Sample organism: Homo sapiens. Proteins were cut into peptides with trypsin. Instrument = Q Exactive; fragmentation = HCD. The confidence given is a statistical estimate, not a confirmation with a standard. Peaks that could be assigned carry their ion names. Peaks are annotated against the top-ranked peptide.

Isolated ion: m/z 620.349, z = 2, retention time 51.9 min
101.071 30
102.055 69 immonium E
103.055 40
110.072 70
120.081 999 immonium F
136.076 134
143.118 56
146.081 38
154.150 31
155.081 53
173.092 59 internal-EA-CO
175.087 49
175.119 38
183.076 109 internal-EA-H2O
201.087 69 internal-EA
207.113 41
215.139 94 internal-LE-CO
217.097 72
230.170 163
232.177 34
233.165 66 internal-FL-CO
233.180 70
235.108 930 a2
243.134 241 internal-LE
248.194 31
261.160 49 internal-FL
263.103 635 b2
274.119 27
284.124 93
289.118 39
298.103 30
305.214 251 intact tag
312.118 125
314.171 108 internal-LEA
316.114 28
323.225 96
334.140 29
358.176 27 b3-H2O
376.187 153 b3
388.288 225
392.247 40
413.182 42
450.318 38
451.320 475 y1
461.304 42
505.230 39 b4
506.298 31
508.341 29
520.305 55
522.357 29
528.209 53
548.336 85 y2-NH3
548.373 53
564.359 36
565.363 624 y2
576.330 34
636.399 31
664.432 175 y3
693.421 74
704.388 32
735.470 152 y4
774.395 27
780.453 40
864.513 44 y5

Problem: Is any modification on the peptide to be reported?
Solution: Yes, modified as follows: a TMTpro tag on K8.

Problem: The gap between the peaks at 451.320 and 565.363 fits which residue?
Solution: Gap 114.043: asparagine (N), residue mass 114.043.

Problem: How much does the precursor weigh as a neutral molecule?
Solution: 1238.683 Da, calculated as (m/z − 1.00728) × 2.

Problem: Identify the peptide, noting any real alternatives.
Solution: DFLEAVNK(+304.21) - very strong

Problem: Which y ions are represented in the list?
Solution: y1, y2, y3, y4 and y5.

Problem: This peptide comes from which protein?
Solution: 26S proteasome regulatory subunit 7 (PSMC2, P35998), residues 408 to 415.

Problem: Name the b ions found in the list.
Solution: b2, b3 and b4.

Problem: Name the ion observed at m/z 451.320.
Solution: m/z 451.320, ion y1, the last residue (K), charge 1+.